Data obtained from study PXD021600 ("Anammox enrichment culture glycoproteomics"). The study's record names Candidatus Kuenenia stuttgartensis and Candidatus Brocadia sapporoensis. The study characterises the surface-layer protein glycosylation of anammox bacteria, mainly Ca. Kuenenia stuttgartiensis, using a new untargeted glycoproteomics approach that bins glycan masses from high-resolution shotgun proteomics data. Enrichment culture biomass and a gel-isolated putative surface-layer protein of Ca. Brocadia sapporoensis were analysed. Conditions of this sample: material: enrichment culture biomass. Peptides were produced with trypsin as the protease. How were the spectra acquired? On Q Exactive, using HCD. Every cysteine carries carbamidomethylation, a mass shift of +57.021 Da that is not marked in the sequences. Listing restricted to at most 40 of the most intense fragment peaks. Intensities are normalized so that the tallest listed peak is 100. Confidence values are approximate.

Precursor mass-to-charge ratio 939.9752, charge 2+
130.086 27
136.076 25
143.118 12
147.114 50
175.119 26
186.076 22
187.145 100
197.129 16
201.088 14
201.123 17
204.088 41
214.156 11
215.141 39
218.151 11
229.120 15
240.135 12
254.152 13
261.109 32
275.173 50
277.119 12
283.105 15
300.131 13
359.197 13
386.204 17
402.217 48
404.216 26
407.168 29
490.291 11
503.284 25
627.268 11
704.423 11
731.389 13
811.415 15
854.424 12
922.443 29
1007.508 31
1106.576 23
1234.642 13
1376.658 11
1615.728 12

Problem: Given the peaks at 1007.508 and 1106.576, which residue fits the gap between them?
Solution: Measured gap 99.068 versus residue mass 99.068: a match to valine (V).

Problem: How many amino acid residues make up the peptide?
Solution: A total of 17 residues.

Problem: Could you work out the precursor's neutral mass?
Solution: Mass (neutral) 1877.936 Da, computed as (m/z − 1.00728) × 2.

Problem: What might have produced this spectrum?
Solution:
#1 TLEDGEKVEFEVVEGAK (secure, 99%)

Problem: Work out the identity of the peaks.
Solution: y1 at 147.114; y2 at 218.151; y3 at 275.173; y4 at 404.216; y5 at 503.284; y7 at 731.389; y9 at 1007.508; y10 at 1106.576; b2 at 215.141; b12 at 1376.658; y1-NH3 at 130.086; y2-NH3 at 201.123; y4-H2O at 386.204; b2-H2O at 197.129; b6-H2O at 627.268; b8-H2O at 854.424; a2 at 187.145; int(VE) at 229.120; int(EF) at 277.119

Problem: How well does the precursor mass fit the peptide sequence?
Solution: The m/z calculates to 939.9702, so the error is +5.3 ppm.

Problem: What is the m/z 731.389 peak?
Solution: The peak at m/z 731.389 comes from y7, that is, the last 7 residues (EVVEGAK), charge 1+.

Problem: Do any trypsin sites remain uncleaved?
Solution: Cleavage did not occur after K7; the total is 1.